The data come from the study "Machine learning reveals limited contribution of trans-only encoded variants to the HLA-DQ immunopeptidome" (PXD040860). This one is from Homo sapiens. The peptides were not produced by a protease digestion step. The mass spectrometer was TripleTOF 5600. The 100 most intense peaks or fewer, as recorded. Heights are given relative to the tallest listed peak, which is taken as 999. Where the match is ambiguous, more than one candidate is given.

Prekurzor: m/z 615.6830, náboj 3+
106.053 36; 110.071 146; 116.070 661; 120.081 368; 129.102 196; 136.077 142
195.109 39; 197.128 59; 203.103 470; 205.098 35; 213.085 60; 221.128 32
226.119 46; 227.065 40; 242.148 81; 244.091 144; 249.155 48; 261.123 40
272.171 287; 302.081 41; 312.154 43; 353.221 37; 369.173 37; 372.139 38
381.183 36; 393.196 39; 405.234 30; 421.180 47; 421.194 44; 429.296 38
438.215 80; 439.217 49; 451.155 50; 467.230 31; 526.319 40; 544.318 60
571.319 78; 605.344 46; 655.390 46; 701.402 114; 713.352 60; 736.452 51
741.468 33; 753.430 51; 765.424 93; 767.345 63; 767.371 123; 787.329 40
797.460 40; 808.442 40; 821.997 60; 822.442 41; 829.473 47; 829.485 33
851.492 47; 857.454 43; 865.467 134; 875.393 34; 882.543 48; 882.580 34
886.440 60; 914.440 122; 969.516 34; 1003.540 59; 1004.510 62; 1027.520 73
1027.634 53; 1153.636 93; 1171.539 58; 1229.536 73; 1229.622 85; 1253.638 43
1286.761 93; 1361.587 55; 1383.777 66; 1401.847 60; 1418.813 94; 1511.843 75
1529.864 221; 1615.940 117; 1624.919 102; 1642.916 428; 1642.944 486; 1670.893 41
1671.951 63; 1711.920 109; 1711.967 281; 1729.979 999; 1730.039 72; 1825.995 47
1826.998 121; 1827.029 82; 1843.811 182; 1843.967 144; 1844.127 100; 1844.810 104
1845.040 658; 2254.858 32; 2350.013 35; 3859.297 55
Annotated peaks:
116.070  y1
203.103  y2
655.390  b5
882.543  b7
1286.761  b10
701.402  b11++
1529.864  b12
765.424  b12++
1642.916  b13
821.997  b13++
1729.979  b14
865.467  b14++
736.452  b6-H2O
1027.634  b8-H2O
571.319  b9-NH3++
1383.777  b11-H2O
1511.843  b12-H2O
1624.919  b13-H2O
1711.967  b14-H2O
1845.040  prec
136.077  imm. Y
Likeliest peptide: ELRQKVKYLQDQLSP (confidence 0.99)
Modifications: none; Theoretical neutral mass: 1844.0156 Da; Error: +6.3 ppm; Explained intensity: 45%; Bond coverage: 7 of 14; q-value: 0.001; Source protein: TNFAIP3-interacting protein 1 (TNIP1, Q15025); Protein positions: 390-404; Species: Homo sapiens; Stretches of unproven order: E1-K5, V6-K7, Y8-Q10